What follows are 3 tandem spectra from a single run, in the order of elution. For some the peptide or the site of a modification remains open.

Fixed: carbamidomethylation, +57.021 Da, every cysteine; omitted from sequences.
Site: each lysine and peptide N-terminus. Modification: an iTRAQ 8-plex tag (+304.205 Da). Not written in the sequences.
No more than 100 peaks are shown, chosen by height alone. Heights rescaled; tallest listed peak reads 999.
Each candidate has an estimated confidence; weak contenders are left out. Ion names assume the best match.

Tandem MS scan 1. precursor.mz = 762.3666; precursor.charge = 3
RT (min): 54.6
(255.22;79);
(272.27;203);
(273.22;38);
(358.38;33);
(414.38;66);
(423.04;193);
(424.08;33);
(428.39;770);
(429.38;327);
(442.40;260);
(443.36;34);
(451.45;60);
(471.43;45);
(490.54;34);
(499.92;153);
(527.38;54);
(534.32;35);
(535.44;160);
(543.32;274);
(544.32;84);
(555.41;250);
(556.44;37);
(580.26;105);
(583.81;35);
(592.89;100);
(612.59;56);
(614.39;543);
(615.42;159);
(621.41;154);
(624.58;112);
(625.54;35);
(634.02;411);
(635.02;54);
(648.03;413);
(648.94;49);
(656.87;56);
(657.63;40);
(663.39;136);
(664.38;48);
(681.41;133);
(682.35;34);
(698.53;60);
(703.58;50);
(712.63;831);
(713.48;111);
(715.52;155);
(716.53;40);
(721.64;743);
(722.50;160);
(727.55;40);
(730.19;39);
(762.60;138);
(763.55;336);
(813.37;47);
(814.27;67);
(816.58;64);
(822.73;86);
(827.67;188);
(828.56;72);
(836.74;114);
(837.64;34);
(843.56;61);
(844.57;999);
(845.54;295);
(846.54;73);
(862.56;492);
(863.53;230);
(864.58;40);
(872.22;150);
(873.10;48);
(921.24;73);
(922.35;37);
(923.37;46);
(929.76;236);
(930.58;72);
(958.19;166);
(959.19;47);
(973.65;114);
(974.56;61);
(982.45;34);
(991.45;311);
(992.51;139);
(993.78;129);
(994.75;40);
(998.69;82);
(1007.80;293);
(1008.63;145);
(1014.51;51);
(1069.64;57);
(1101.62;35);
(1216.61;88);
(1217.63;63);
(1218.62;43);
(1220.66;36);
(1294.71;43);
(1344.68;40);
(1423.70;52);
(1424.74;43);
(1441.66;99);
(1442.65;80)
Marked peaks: 272.27 [y2 +PR], 428.39 [y4 +GV], 543.32 [y5 +D], 614.39 [y6 +A], 862.56 [y8 +TF], 991.45 [y9 +E], 1216.61 [y12 +D[-18.0106]GA], 1344.68 [y14 +GA], 1441.66 [y15 +P], 721.64 [y15++], 442.40 [b1 +H], 555.41 [b2 +L], 715.52 [b3 +C], 358.38 [b3++], 844.57 [b4 +E], 423.04 [b4++], 471.43 [b5++ +P], 499.92 [b6++ +G], 1069.64 [b7 +A], 535.44 [b7++], 612.59 [b9++ +D[-18.0106]G], 1294.71 [b10 +A], 648.03 [b10++], 1423.70 [b11 +E], 712.63 [b11++], 836.74 [b13++ +TF], 872.22 [b14++ +A], 929.76 [b15++ +D], 958.19 [b16++ +G], 1007.80 [b17++ +V], 255.22 [y2-NH3], 1101.62 [y11-H2O], 827.67 [b13-H2O++], 414.38 [a1], 527.38 [a2], 998.69 [b6 or b17-H2O++], 443.36 [b1 13C], 544.32 [y5 13C], 556.44 [b2 13C], 615.42 [y6 13C], 716.53 [b3 13C], 863.53 [y8 13C], 992.51 [y9 13C], 1217.63 [y12 13C], 1442.65 [y15 13C]
Putative IDs: {"HLCEPGAD[-18.0106]GAETFADGVPR": "75%", "something else": "25%"}

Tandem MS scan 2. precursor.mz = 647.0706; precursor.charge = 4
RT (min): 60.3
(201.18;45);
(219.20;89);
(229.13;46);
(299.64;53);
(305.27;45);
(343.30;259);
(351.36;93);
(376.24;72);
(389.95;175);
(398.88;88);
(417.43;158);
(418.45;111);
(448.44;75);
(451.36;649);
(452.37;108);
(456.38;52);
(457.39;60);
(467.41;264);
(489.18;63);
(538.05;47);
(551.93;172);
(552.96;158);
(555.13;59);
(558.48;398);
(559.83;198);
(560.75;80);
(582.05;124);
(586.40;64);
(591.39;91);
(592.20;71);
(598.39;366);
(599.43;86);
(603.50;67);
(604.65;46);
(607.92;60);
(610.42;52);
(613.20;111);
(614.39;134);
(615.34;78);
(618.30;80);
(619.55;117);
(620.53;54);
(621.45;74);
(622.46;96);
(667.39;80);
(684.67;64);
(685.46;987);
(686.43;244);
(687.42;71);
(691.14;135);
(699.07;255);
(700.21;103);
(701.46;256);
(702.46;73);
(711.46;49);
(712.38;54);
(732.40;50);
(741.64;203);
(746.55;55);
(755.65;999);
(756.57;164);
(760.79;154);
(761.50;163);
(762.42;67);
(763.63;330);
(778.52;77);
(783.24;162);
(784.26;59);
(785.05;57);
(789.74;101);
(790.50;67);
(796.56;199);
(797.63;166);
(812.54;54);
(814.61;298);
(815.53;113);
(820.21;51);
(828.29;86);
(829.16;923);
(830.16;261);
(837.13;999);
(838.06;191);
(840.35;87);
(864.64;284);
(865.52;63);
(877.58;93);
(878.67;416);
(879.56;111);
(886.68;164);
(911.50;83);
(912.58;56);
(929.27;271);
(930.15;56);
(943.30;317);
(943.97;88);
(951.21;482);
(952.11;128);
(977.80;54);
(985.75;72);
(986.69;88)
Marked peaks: 451.36 [y1 +K], 614.39 [y2 +M[+31.9898]], 701.46 [y3 +S], 351.36 [y3++], 489.18 [b2 +LA], 618.30 [b3 +E], 551.93 [b7++], 691.14 [b9++ +YD], 755.65 [b10++ +E], 829.16 [b11++ +M[+15.9949]], 878.67 [b12++ +V], 943.30 [b13++ +E], 986.69 [b14++ +S], 911.50 [y5-H2O or y12-H2O++], 929.27 [y5 or b6-NH3], 452.37 [y1 13C], 702.46 [y3 13C]
Putative IDs: {"LAEQAERYDEM[+15.9949]VESM[+31.9898]K": "90%"}
Error: -3.0 ppm; Cleavages seen: 10 of 15; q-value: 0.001

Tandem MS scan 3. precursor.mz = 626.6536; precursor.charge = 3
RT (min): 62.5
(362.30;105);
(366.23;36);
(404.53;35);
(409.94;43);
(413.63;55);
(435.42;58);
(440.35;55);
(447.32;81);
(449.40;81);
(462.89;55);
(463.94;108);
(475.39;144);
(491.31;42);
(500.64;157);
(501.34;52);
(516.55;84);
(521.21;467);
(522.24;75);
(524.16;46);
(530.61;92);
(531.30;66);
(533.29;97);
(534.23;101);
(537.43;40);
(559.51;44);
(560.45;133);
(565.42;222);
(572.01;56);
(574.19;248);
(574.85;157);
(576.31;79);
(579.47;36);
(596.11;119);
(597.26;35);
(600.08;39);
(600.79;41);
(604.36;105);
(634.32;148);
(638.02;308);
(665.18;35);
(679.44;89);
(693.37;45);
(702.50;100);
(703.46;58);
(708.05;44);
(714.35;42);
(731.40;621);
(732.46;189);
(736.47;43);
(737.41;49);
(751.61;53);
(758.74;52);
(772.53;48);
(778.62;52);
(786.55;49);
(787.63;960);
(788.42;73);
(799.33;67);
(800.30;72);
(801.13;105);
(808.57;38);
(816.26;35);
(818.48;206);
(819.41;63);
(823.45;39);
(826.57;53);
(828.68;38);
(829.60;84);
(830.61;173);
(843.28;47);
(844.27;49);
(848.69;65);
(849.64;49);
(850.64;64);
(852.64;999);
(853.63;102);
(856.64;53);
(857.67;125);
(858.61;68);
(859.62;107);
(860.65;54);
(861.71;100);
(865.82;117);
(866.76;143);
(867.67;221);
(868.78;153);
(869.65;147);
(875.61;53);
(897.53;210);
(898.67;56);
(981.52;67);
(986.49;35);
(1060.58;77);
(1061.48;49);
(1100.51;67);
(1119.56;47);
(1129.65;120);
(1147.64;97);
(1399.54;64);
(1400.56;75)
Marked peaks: nothing assigned
Putative IDs: none found

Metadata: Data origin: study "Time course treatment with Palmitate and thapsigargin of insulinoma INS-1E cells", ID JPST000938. This one is from Rattus rattus. Sample details: material: INS-1E insulinoma cells; strain: INS-1E. Proteins were proteolysed with trypsin. Peptides were fragmented with CID and the spectra were recorded on LTQ Orbitrap Velos. Low-resolution MS/MS; allow 0.5 m/z on fragment masses.